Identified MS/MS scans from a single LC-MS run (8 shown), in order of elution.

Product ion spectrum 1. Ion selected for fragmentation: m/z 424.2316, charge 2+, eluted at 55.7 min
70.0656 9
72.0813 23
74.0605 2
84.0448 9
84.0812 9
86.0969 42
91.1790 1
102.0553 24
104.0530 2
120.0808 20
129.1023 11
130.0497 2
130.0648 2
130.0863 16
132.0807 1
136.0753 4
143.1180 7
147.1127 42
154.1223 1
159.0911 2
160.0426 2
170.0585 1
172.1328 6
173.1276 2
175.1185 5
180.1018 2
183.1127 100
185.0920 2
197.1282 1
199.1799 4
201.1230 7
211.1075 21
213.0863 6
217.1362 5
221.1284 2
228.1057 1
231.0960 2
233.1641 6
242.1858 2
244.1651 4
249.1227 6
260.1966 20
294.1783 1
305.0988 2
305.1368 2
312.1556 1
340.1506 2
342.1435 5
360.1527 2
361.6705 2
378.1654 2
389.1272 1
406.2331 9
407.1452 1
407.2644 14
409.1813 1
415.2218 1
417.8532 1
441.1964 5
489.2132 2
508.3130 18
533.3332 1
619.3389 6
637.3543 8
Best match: (pyro)-QVETFLK - 0.99
Bond coverage: 5 of 6 | Measured neutral mass: 846.449 Da
Labelled peaks:
70.0656 9 ?
72.0813 23 immonium V
74.0605 2 immonium T
84.0448 9 a1
84.0812 9 immonium K-NH3
86.0969 42 immonium L/I
91.1790 1 ?
102.0553 24 immonium E
104.0530 2 ?
120.0808 20 immonium F
129.1023 11 y1-H2O
130.0497 2 ?
130.0648 2 ?
130.0863 16 y1-NH3
132.0807 1 ?
136.0753 4 ?
143.1180 7 ?
147.1127 42 y1
154.1223 1 ?
159.0911 2 ?
160.0426 2 ?
170.0585 1 ?
172.1328 6 ?
173.1276 2 ?
175.1185 5 ?
180.1018 2 ?
183.1127 100 a2
185.0920 2 ?
197.1282 1 ?
199.1799 4 ?
201.1230 7 ?
211.1075 21 b2
213.0863 6 int(ET-H2O)
217.1362 5 ?
221.1284 2 int(TF-CO)
228.1057 1 ?
231.0960 2 int(ET)
233.1641 6 ?
242.1858 2 y2-H2O
244.1651 4 ?
249.1227 6 int(TF)
260.1966 20 y2
294.1783 1 ?
305.0988 2 ?
305.1368 2 ?
312.1556 1 a3
340.1506 2 b3
342.1435 5 ?
360.1527 2 int(ETF-H2O)
361.6705 2 ?
378.1654 2 int(ETF)
389.1272 1 ?
406.2331 9 ?
407.1452 1 ?
407.2644 14 y3
409.1813 1 ?
415.2218 1 precursor-H2O++
417.8532 1 ?
441.1964 5 b4
489.2132 2 ?
508.3130 18 y4
533.3332 1 ?
619.3389 6 y5-H2O
637.3543 8 y5

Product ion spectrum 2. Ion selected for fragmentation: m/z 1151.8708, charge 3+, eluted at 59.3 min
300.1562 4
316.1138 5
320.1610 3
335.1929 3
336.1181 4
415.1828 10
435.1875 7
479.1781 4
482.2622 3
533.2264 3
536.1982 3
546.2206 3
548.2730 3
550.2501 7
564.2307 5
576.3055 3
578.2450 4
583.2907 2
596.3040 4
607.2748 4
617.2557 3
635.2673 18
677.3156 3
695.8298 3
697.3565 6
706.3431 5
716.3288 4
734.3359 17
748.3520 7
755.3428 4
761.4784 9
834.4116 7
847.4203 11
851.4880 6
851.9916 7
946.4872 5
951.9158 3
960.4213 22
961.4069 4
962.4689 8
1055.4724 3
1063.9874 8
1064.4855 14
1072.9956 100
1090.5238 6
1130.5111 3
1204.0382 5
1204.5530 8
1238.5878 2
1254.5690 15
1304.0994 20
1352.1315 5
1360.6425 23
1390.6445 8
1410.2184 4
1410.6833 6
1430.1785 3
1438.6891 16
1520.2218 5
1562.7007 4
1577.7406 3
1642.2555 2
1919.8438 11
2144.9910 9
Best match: VAEDYGVIVTFDPKPMEGDWNGAGAHTNFSTK - 0.99
Bond coverage: 21 of 31 | Measured neutral mass: 3452.591 Da
Labelled peaks:
300.1562 4 b3
316.1138 5 int(AED)
320.1610 3 int(YGV)
335.1929 3 y3
336.1181 4 int(DYG)
415.1828 10 b4
435.1875 7 int(DYGV)
479.1781 4 int(AEDY)
482.2622 3 y4
533.2264 3 ?
536.1982 3 ?
546.2206 3 ?
548.2730 3 ?
550.2501 7 a5
564.2307 5 ?
576.3055 3 ?
578.2450 4 b5
583.2907 2 int(PKPME)
596.3040 4 y5
607.2748 4 a6
617.2557 3 b6-H2O
635.2673 18 b6
677.3156 3 ?
695.8298 3 y13++
697.3565 6 y6
706.3431 5 a7
716.3288 4 b7-H2O
734.3359 17 b7
748.3520 7 ?
755.3428 4 ?
761.4784 9 ?
834.4116 7 y7
847.4203 11 b8
851.4880 6 ?
851.9916 7 ?
946.4872 5 b9
951.9158 3 y18-NH3++
960.4213 22 y18++
961.4069 4 ?
962.4689 8 y9
1055.4724 3 ?
1063.9874 8 y20-H2O++
1064.4855 14 y20-NH3++
1072.9956 100 y20++
1090.5238 6 y11
1130.5111 3 y21++
1204.0382 5 y22++
1204.5530 8 ?
1238.5878 2 ?
1254.5690 15 y23++
1304.0994 20 y24++
1352.1315 5 y25-NH3++
1360.6425 23 y25++
1390.6445 8 y13
1410.2184 4 ?
1410.6833 6 ?
1430.1785 3 y27-NH3++
1438.6891 16 y27++
1520.2218 5 y28++
1562.7007 4 y15
1577.7406 3 y29++
1642.2555 2 y30++
1919.8438 11 y18
2144.9910 9 y20

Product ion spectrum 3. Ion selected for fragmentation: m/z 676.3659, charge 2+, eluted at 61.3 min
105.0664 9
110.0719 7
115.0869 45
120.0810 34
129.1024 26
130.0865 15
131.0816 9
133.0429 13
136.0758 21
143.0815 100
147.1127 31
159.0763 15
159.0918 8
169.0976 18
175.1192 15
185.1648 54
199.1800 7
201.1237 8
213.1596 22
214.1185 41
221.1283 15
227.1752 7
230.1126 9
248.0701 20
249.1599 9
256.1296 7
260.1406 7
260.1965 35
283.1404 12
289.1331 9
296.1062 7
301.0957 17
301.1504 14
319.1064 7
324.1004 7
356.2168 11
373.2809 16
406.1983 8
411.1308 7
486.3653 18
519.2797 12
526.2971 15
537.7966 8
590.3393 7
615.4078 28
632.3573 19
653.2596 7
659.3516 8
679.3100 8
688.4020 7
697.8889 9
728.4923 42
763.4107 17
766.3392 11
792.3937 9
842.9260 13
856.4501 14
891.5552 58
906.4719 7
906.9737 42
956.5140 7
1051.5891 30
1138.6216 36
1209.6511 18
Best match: AAASC(cam)YIELIIK - 0.99
Bond coverage: 10 of 11 | Measured neutral mass: 1350.717 Da
Labelled peaks:
105.0664 9 ?
110.0719 7 ?
115.0869 45 a2
120.0810 34 ?
129.1024 26 y1-H2O
130.0865 15 y1-NH3
131.0816 9 int(AS-CO)
133.0429 13 immonium C(cam)
136.0758 21 immonium Y
143.0815 100 b2
147.1127 31 y1
159.0763 15 int(AS)
159.0918 8 ?
169.0976 18 ?
175.1192 15 ?
185.1648 54 ?
199.1800 7 int(LI-CO)
201.1237 8 ?
213.1596 22 ?
214.1185 41 b3
221.1283 15 ?
227.1752 7 int(LI)
230.1126 9 int(AAS)
248.0701 20 int(SC(cam))
249.1599 9 ?
256.1296 7 ?
260.1406 7 ?
260.1965 35 y2
283.1404 12 b4-H2O
289.1331 9 ?
296.1062 7 int(C(cam)Y-CO)
301.0957 17 int(ASC(cam)-H2O)
301.1504 14 b4
319.1064 7 int(ASC(cam))
324.1004 7 int(C(cam)Y)
356.2168 11 int(IEL)
373.2809 16 y3
406.1983 8 int(YIE)
411.1308 7 int(SC(cam)Y)
486.3653 18 y4
519.2797 12 int(YIEL)
526.2971 15 y8++
537.7966 8 ?
590.3393 7 ?
615.4078 28 y5
632.3573 19 ?
653.2596 7 ?
659.3516 8 ?
679.3100 8 ?
688.4020 7 ?
697.8889 9 ?
728.4923 42 y6
763.4107 17 ?
766.3392 11 ?
792.3937 9 ?
842.9260 13 ?
856.4501 14 ?
891.5552 58 y7
906.4719 7 ?
906.9737 42 ?
956.5140 7 ?
1051.5891 30 y8
1138.6216 36 y9
1209.6511 18 y10

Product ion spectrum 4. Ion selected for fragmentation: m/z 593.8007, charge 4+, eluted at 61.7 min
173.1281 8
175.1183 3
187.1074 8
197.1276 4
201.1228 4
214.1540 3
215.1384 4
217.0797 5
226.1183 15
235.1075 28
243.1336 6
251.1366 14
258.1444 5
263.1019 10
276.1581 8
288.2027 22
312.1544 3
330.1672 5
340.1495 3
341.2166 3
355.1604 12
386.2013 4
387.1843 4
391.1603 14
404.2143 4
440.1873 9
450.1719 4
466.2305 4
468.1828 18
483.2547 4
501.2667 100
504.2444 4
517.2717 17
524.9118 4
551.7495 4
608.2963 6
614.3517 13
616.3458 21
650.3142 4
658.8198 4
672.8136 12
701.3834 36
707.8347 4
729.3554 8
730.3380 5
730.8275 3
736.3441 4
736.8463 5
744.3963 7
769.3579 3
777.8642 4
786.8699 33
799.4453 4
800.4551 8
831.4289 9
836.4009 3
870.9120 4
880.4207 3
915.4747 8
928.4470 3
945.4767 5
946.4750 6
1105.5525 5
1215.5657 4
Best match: TGDGHPFKDFLELDVSLPQEK - 0.99
Bond coverage: 11 of 20 | Measured neutral mass: 2371.174 Da
Labelled peaks:
173.1281 8 int(SL-CO)
175.1183 3 ?
187.1074 8 int(VS)
197.1276 4 ?
201.1228 4 int(SL)
214.1540 3 ?
215.1384 4 int(LE-CO)
217.0797 5 ?
226.1183 15 int(PQ)
235.1075 28 int(DF-CO)
243.1336 6 int(LE)
251.1366 14 y4++
258.1444 5 y2-H2O
263.1019 10 int(DF)
276.1581 8 y2
288.2027 22 ?
312.1544 3 ?
330.1672 5 ?
340.1495 3 ?
341.2166 3 ?
355.1604 12 int(PQE)
386.2013 4 y3-H2O
387.1843 4 y3-NH3
391.1603 14 ?
404.2143 4 y3
440.1873 9 a5
450.1719 4 b5-H2O
466.2305 4 ?
468.1828 18 b5
483.2547 4 y4-H2O
501.2667 100 y4
504.2444 4 ?
517.2717 17 ?
524.9118 4 b14+++
551.7495 4 b10++
608.2963 6 b11++
614.3517 13 y5
616.3458 21 ?
650.3142 4 ?
658.8198 4 ?
672.8136 12 b12++
701.3834 36 y6
707.8347 4 ?
729.3554 8 b13++
730.3380 5 ?
730.8275 3 ?
736.3441 4 ?
736.8463 5 ?
744.3963 7 ?
769.3579 3 ?
777.8642 4 b14-H2O++
786.8699 33 b14++
799.4453 4 ?
800.4551 8 y7
831.4289 9 ?
836.4009 3 b15++
870.9120 4 b16-H2O++
880.4207 3 ?
915.4747 8 y8
928.4470 3 ?
945.4767 5 ?
946.4750 6 ?
1105.5525 5 ?
1215.5657 4 b11

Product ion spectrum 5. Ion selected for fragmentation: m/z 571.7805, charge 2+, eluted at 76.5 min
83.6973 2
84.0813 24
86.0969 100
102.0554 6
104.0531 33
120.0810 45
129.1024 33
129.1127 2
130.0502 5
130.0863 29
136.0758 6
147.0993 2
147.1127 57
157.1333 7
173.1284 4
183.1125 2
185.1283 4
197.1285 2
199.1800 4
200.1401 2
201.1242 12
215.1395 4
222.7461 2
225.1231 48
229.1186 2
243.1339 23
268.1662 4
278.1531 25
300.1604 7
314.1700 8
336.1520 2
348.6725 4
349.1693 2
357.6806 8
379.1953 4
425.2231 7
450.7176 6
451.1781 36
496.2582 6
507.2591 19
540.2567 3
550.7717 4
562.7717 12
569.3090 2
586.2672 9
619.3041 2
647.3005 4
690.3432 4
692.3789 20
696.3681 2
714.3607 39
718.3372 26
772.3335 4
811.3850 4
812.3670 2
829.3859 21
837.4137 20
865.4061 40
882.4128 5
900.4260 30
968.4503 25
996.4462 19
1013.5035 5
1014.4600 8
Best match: EM(ox)EIKAFMK - 0.85 / anything else - 0.15
Bond coverage: 5 of 8 | Measured neutral mass: 1141.546 Da
Labelled peaks:
83.6973 2 ?
84.0813 24 immonium K-NH3
86.0969 100 immonium L/I
102.0554 6 a1
104.0531 33 immonium M
120.0810 45 immonium F
129.1024 33 y1-H2O
129.1127 2 ?
130.0502 5 ?
130.0863 29 y1-NH3
136.0758 6 ?
147.0993 2 ?
147.1127 57 y1
157.1333 7 ?
173.1284 4 ?
183.1125 2 ?
185.1283 4 ?
197.1285 2 ?
199.1800 4 ?
200.1401 2 int(KA)
201.1242 12 ?
215.1395 4 int(EI-CO)
222.7461 2 ?
225.1231 48 int(EI-H2O)
229.1186 2 ?
243.1339 23 int(EI)
268.1662 4 ?
278.1531 25 y2
300.1604 7 ?
314.1700 8 ?
336.1520 2 ?
348.6725 4 ?
349.1693 2 ?
357.6806 8 ?
379.1953 4 ?
425.2231 7 y3
450.7176 6 ?
451.1781 36 ?
496.2582 6 y4
507.2591 19 y8++
540.2567 3 ?
550.7717 4 ?
562.7717 12 precursor-H2O++
569.3090 2 ?
586.2672 9 ?
619.3041 2 a5
647.3005 4 b5
690.3432 4 a6
692.3789 20 ?
696.3681 2 ?
714.3607 39 ?
718.3372 26 b6
772.3335 4 ?
811.3850 4 ?
812.3670 2 ?
829.3859 21 ?
837.4137 20 a7
865.4061 40 b7
882.4128 5 ?
900.4260 30 ?
968.4503 25 a8
996.4462 19 b8
1013.5035 5 y8
1014.4600 8 ?

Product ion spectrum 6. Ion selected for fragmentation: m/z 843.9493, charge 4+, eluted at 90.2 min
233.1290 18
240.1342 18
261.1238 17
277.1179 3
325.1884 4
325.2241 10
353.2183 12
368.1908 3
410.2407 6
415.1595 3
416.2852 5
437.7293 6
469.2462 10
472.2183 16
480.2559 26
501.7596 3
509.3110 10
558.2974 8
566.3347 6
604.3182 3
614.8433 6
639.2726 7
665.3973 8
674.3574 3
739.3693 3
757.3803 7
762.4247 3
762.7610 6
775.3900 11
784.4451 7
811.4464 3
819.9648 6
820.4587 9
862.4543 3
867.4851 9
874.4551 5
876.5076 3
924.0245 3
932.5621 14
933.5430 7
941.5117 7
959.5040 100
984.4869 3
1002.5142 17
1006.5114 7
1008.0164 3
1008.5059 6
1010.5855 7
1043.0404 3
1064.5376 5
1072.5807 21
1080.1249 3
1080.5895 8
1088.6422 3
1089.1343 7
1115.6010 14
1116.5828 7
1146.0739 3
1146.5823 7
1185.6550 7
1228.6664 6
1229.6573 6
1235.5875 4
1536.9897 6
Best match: ISTGETSVVQLLLNGQDVTTMLLPSTEEGLVK - 0.90
Bond coverage: 10 of 31 | Measured neutral mass: 3371.768 Da
Labelled peaks:
233.1290 18 ?
240.1342 18 ?
261.1238 17 ?
277.1179 3 ?
325.1884 4 ?
325.2241 10 ?
353.2183 12 ?
368.1908 3 ?
410.2407 6 ?
415.1595 3 int(NGQD)
416.2852 5 y4
437.7293 6 ?
469.2462 10 ?
472.2183 16 ?
480.2559 26 y9++
501.7596 3 ?
509.3110 10 ?
558.2974 8 ?
566.3347 6 ?
604.3182 3 ?
614.8433 6 ?
639.2726 7 ?
665.3973 8 ?
674.3574 3 ?
739.3693 3 ?
757.3803 7 b8-H2O
762.4247 3 ?
762.7610 6 ?
775.3900 11 b8
784.4451 7 ?
811.4464 3 ?
819.9648 6 ?
820.4587 9 ?
862.4543 3 y8
867.4851 9 ?
874.4551 5 b9
876.5076 3 ?
924.0245 3 ?
932.5621 14 ?
933.5430 7 ?
941.5117 7 y9-H2O
959.5040 100 y9
984.4869 3 b10-H2O
1002.5142 17 b10
1006.5114 7 ?
1008.0164 3 y19-NH3++
1008.5059 6 ?
1010.5855 7 ?
1043.0404 3 ?
1064.5376 5 y20-NH3++
1072.5807 21 y10
1080.1249 3 ?
1080.5895 8 ?
1088.6422 3 ?
1089.1343 7 ?
1115.6010 14 b11
1116.5828 7 ?
1146.0739 3 ?
1146.5823 7 ?
1185.6550 7 y11
1228.6664 6 b12
1229.6573 6 ?
1235.5875 4 ?
1536.9897 6 ?

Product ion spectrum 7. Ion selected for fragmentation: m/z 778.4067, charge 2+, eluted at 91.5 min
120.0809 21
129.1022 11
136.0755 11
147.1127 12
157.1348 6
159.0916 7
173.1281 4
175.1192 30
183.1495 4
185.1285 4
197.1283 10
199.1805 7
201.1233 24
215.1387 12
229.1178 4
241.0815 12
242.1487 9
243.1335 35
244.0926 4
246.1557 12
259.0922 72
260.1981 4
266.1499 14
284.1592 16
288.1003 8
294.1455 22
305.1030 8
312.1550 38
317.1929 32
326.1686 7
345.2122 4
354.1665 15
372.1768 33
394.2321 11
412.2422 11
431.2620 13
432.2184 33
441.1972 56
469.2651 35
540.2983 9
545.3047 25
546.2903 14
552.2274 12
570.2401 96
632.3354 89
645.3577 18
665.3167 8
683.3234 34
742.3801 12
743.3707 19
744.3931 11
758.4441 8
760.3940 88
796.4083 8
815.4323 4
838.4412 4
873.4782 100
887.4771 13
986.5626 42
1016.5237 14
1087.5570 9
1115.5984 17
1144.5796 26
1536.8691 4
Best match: (pyro)-QSIEELLQSIDAAR - 0.90
Bond coverage: 11 of 13 | Measured neutral mass: 1554.799 Da
Labelled peaks:
120.0809 21 ?
129.1022 11 ?
136.0755 11 ?
147.1127 12 ?
157.1348 6 ?
159.0916 7 ?
173.1281 4 int(SI-CO)
175.1192 30 y1
183.1495 4 ?
185.1285 4 ?
197.1283 10 ?
199.1805 7 ?
201.1233 24 int(SI)
215.1387 12 int(IE-CO)
229.1178 4 int(ID)
241.0815 12 int(EE-H2O)
242.1487 9 int(LQ)
243.1335 35 int(IE)
244.0926 4 ?
246.1557 12 y2
259.0922 72 int(EE)
260.1981 4 ?
266.1499 14 ?
284.1592 16 a3
288.1003 8 ?
294.1455 22 b3-H2O
305.1030 8 ?
312.1550 38 b3
317.1929 32 y3
326.1686 7 ?
345.2122 4 ?
354.1665 15 int(IEE-H2O)
372.1768 33 int(IEE)
394.2321 11 ?
412.2422 11 ?
431.2620 13 ?
432.2184 33 y4
441.1972 56 b4
469.2651 35 ?
540.2983 9 ?
545.3047 25 y5
546.2903 14 ?
552.2274 12 b5-H2O
570.2401 96 b5
632.3354 89 y6
645.3577 18 ?
665.3167 8 b6-H2O
683.3234 34 b6
742.3801 12 y7-H2O
743.3707 19 y7-NH3
744.3931 11 ?
758.4441 8 ?
760.3940 88 y7
796.4083 8 b7
815.4323 4 ?
838.4412 4 ?
873.4782 100 y8
887.4771 13 ?
986.5626 42 y9
1016.5237 14 ?
1087.5570 9 ?
1115.5984 17 y10
1144.5796 26 ?
1536.8691 4 ?

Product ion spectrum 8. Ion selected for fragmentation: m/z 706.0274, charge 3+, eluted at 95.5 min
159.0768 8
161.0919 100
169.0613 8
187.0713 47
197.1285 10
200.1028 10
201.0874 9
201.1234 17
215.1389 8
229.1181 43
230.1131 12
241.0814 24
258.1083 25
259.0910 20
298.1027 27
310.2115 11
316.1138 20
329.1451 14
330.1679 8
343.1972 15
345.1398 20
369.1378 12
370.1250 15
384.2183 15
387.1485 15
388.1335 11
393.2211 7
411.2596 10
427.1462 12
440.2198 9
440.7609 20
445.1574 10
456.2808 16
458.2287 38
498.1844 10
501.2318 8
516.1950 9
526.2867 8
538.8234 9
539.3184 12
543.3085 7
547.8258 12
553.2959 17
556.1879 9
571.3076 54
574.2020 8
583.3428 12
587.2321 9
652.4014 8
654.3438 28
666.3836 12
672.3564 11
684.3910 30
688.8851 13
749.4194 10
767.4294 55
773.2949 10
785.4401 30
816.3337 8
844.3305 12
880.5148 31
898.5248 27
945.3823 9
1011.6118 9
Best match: IDTGALITLLTAAQEEEGEAA - 0.90
Bond coverage: 9 of 20 | Measured neutral mass: 2115.060 Da
Labelled peaks:
159.0768 8 int(TG)
161.0919 100 y2
169.0613 8 int(EG-H2O)
187.0713 47 int(EG)
197.1285 10 int(IT-H2O)
200.1028 10 int(AQ)
201.0874 9 int(EA)
201.1234 17 a2
215.1389 8 int(IT)
229.1181 43 b2
230.1131 12 int(TGA)
241.0814 24 int(EE-H2O)
258.1083 25 int(QE)
259.0910 20 int(EE)
298.1027 27 int(EEG-H2O)
310.2115 11 ?
316.1138 20 int(EEG)
329.1451 14 y4-H2O
330.1679 8 b3
343.1972 15 int(TGAL)
345.1398 20 int(DTGA)
369.1378 12 int(QEE-H2O)
370.1250 15 int(EEE-H2O)
384.2183 15 ?
387.1485 15 int(QEE)
388.1335 11 int(EEE)
393.2211 7 ?
411.2596 10 ?
427.1462 12 ?
440.2198 9 ?
440.7609 20 ?
445.1574 10 int(EEEG)
456.2808 16 ?
458.2287 38 b5
498.1844 10 ?
501.2318 8 ?
516.1950 9 int(QEEE)
526.2867 8 ?
538.8234 9 ?
539.3184 12 ?
543.3085 7 ?
547.8258 12 ?
553.2959 17 b6-H2O
556.1879 9 ?
571.3076 54 b6
574.2020 8 ?
583.3428 12 ?
587.2321 9 y6-H2O
652.4014 8 ?
654.3438 28 ?
666.3836 12 b7-H2O
672.3564 11 ?
684.3910 30 b7
688.8851 13 ?
749.4194 10 ?
767.4294 55 b8-H2O
773.2949 10 ?
785.4401 30 b8
816.3337 8 ?
844.3305 12 y8-H2O
880.5148 31 b9-H2O
898.5248 27 b9
945.3823 9 ?
1011.6118 9 b10

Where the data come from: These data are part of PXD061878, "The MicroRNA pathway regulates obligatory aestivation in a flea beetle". The analysed material came from Psylliodes chrysocephalus. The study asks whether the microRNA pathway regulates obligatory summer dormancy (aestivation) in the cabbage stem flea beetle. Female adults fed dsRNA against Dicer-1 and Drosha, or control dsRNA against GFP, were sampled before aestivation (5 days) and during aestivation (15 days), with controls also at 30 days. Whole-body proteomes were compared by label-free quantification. The sample: material: whole body, adult females (pool of 4). The proteins were cleaved with trypsin. Instrument: Q Exactive; fragmentation: HCD.